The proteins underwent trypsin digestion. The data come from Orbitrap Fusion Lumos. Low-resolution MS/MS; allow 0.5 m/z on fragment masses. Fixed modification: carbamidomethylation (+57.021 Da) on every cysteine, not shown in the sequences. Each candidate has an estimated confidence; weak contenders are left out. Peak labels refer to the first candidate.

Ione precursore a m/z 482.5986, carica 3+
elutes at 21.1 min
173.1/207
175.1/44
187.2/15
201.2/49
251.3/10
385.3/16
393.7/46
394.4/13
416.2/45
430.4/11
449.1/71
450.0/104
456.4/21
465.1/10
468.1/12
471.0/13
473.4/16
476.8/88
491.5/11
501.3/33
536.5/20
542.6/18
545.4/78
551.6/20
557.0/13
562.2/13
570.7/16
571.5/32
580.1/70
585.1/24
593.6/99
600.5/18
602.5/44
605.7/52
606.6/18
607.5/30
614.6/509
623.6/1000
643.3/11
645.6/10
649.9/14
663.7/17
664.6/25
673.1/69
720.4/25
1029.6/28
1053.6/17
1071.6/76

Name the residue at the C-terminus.
Arginine, written R.

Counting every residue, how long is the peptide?
13 residues long.

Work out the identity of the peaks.
mz,ion
623.6,y11++
614.6,y11-H2O++
173.1,a2 or b4++
476.8,precursor-H2O+++
545.4,b6
449.1,y12+++
580.1,y10++
673.1,y12++
201.2,b2
393.7,y6++
416.2,y11+++
175.1,y1
501.3,y4

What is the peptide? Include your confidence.
TVSGTVDREAVRR
Assignment confidence: secure, 99%

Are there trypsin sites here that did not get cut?
Count: 2. Location: after R8 and R12.

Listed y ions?
y1, y4, y6, y10, y11 and y12.